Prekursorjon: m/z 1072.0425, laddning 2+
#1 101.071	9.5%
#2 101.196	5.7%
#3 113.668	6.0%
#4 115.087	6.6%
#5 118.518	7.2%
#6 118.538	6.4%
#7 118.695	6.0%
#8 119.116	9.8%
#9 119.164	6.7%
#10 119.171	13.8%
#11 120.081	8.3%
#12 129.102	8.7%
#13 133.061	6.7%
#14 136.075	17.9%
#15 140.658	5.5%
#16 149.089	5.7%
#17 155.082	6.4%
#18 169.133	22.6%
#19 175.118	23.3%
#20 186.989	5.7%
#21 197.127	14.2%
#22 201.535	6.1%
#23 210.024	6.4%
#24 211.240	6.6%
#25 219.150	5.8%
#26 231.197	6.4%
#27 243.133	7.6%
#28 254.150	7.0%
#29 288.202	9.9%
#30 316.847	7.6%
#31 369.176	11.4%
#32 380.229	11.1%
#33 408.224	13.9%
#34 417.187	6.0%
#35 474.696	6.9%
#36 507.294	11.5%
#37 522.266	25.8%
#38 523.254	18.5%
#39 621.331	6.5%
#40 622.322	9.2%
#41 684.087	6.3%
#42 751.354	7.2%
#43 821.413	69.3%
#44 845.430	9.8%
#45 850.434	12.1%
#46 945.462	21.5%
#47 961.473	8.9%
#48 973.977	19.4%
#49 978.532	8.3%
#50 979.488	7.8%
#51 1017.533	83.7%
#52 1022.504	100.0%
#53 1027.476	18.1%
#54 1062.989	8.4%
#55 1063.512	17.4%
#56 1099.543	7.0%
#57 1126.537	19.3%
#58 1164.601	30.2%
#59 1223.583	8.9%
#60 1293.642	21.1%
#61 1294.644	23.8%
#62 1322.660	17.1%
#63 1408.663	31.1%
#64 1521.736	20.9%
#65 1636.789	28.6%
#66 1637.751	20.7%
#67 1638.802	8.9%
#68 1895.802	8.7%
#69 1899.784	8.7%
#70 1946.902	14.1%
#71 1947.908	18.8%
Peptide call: VPGPGVDIDEFPVPSGYELR [99%]
Chemical formula: C98H147N23O31 | Calculated mass: 2142.0633 Da | Precursor error: +3.3 ppm | Share of listed intensity explained: 66% | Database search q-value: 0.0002 | Precursor neutral mass: 2142.070 Da
Fragment matches:
y1 +R 175.12
y2 +L 288.20
y7 821.41
y9 +PV 1017.53
y10 +F 1164.60
y11 +E 1293.64
y12 +D 1408.66
y13 +I 1521.74
y14 +D 1636.79
y17++ +PGV 945.46
y18++ +G 973.98
y19++ +P 1022.50
b2 +VP 197.13
b3 +G 254.15
b5 +PG 408.22
b6 +V 507.29
b7 +D 622.32
b9 +ID 850.43
b11 +EF 1126.54
b12 +P 1223.58
b13 +V 1322.66
b10-H2O 961.47
a2 169.13
a5 380.23
prec-NH3++ 1063.51
internal PG 155.08
internal EL 243.13
internal PGVD 369.18
F immonium 120.08
Y immonium 136.08
y11 13C 1294.64

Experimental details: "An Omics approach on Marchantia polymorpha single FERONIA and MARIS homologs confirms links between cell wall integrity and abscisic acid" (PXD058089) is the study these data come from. Derived from Marchantia polymorpha. Digest: trypsin. How were the spectra acquired? On Q Exactive Plus, using HCD.